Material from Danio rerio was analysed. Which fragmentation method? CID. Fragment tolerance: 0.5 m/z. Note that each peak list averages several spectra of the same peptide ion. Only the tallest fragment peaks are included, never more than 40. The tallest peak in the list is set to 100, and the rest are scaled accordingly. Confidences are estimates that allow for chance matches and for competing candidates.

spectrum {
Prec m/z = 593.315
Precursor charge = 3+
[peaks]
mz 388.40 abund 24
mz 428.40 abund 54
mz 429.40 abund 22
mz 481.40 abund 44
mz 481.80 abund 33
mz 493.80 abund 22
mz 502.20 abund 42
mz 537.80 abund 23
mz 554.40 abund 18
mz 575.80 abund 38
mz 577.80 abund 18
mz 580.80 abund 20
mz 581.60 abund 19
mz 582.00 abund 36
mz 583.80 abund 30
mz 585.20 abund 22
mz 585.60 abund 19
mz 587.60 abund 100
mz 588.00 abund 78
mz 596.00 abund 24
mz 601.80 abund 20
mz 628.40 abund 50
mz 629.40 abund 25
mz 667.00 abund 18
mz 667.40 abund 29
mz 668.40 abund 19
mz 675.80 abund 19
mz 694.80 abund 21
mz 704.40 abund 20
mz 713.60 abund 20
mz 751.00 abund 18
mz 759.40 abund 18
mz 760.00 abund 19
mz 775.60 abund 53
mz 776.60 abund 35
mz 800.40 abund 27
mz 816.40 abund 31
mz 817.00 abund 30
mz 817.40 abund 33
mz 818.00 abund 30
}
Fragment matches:
428.40,y4
628.40,y6
775.60,y7
388.40,y7++
481.40,y8++
537.80,y9++
759.40,y13++
704.40,b6
817.40,b7
502.20,b8++
575.80,b9++
675.80,b11++
816.40,b14++
667.00,b11-H2O++
587.60,precursor-H2O+++
629.40,y6 iso1
Best candidate: IFNTNNLWM[Oxidation]SLPAIK
Reliability: good
Mods: oxidation on M9
Formula: C82H128N20O22S
Bond coverage: 7 of 14